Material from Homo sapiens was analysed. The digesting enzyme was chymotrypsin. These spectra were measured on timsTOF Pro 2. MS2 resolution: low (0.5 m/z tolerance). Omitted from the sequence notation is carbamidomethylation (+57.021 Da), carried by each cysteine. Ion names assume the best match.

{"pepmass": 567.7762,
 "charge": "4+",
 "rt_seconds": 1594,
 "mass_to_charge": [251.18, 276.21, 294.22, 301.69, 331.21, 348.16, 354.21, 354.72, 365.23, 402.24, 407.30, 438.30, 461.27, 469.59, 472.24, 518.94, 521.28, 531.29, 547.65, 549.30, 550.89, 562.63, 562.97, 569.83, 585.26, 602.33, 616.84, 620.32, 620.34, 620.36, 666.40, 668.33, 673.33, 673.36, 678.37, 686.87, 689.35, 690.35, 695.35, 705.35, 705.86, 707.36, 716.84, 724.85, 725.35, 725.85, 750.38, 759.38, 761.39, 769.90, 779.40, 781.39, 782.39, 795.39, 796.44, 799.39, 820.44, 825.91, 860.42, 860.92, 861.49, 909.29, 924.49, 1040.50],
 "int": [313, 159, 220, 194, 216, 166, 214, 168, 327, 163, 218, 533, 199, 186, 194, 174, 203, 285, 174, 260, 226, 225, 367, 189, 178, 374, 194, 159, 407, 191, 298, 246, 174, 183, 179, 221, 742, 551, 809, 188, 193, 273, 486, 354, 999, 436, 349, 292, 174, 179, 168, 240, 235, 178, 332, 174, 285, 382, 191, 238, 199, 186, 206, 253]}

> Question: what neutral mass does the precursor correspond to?
Neutral mass = 4 × (m/z − 1.00728) = 2267.076 Da.

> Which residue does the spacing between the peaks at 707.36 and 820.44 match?
The gap is 113.08, which matches leucine or isoleucine (L/I), residue mass 113.08.

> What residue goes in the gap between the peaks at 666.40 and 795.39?
The gap amounts to 128.99; the matching residue is glutamate (E) at residue mass 129.04.

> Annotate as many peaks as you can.
y(3) at 438.30; y(4)++ at 276.21; y(5) at 666.40; y(6) at 795.39; y(11)++ at 724.85; y(12)++ at 781.39; y(14)++ at 860.42; b(2) at 251.18; b(3) at 365.23; b(5) at 549.30; b(6) at 620.34; b(7) at 707.36; b(7)++ at 354.21; b(8) at 820.44; y(7)-H2O at 924.49; b(3)-NH3 at 348.16; b(5)-H2O at 531.29; b(7)-H2O at 689.35; a(5) or y(12)+++ at 521.28

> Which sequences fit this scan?
LHNPSASINNDYFEDLKKY, probability 99%

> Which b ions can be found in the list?
b2, b3, b5, b6, b7 and b8.